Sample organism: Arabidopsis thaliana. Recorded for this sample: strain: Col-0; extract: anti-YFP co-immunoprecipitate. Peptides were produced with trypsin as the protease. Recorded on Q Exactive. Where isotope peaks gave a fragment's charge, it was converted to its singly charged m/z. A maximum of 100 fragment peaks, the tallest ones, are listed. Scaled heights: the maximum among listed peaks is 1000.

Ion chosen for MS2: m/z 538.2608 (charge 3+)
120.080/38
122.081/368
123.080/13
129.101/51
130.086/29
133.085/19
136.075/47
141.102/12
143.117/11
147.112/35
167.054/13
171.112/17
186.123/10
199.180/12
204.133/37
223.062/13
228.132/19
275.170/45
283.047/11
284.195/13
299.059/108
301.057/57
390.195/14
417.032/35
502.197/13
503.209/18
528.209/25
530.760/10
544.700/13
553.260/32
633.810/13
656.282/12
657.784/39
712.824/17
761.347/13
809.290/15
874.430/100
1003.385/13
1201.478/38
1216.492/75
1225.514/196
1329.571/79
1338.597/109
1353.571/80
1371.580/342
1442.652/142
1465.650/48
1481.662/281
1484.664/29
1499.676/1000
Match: IGIINVPEWYDAGK with a calcium ion in place of two protons (+37.947 Da); the site is not settled
Probability correct: 90%
Measured neutral mass: 1611.761 Da
Ions assigned:
- 129.10: y(1)-H2O
- 130.09: y(1)-NH3
- 136.08: imm Y
- 143.12: a(2)
- 147.11: y(1)
- 171.11: b(2)
- 186.12: y(2)-H2O
- 204.13: y(2)
- 228.13: internal IN
- 275.17: y(3)
- 284.20: b(3)
- 390.20: y(4)
- 502.20: y(8)++
- 553.26: y(5)
- 656.28: y(11)-H2O++
- 712.82: y(12)-H2O++
- 874.43: b(8)
- 1003.39: y(8)
- 1216.49: y(10)
- 1329.57: y(11)
- 1338.60: b(11)
- 1442.65: y(12)
- 1481.66: y(13)-H2O
- 1499.68: y(13)